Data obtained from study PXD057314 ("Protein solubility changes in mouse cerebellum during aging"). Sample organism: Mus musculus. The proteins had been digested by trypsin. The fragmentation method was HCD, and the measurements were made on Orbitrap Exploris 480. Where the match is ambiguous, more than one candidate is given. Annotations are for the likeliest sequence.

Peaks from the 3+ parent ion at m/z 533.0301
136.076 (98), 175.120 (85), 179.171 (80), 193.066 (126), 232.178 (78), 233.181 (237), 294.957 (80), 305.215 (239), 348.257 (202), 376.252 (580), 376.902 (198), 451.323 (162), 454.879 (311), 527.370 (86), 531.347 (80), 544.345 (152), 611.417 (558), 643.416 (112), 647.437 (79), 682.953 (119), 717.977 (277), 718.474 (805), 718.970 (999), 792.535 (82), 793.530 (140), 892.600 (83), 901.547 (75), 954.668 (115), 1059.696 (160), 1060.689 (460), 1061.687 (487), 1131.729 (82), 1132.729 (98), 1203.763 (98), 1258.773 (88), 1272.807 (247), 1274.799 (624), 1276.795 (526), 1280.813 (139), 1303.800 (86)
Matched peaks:
mz,ion
305.215,tag ion
348.257,a1
376.252,b1
451.323,y1
611.417,y6++
647.437,y3
718.474,y4
Sequence: [TMTpro]-AAK[TMTpro]APVK[TMTpro] (85%); or anything else (15%)
Mods: a TMTpro tag on the N-terminus, a TMTpro tag on K3 and a TMTpro tag on K7
Chemical formula: C55[13C]21H132N12[15N]6O17
Calculated mass: 1596.0544 Da
Mass error: +8.8 ppm
Protein match: Probable ATP-dependent RNA helicase DDX27 (Ddx27, Q921N6)
Location: 547-553
Order not fixed by the main ion series: A2-K3, P5-V6